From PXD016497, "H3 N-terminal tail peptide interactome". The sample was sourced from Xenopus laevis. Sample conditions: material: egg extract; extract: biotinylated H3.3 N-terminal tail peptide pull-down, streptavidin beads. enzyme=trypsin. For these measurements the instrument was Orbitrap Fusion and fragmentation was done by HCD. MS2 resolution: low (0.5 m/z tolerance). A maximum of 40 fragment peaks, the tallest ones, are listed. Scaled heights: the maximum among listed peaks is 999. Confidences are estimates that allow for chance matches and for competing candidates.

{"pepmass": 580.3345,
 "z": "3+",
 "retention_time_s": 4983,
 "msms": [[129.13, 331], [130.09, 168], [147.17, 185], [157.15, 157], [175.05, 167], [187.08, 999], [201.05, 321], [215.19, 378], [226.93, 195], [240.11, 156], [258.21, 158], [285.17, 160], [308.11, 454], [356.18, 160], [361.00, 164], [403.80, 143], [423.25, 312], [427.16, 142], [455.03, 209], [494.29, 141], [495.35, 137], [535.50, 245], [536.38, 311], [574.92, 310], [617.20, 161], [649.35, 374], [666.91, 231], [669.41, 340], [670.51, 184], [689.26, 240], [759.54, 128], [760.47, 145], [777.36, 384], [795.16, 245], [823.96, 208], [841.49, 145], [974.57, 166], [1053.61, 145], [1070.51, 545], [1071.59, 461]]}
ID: TLVAHFPPVQILFEK
How sure: 0.99
Mods: none | Molecular formula: C85H131N19O20 | Matched intensity: 54% | Backbone bonds with an ion: 7 of 14 | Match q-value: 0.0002 | Precursor neutral mass: 1737.982 Da
Annotated peaks:
147.17 y1
423.25 y3
536.38 y4
649.35 y5
777.36 y6
1070.51 y9
215.19 b2
669.41 b6
129.13 y1-H2O
258.21 y2-H2O
759.54 y6-H2O
760.47 y6-NH3
1053.61 y9-NH3
187.08 a2
494.29 a5
670.51 b6 13C
1071.59 y9 13C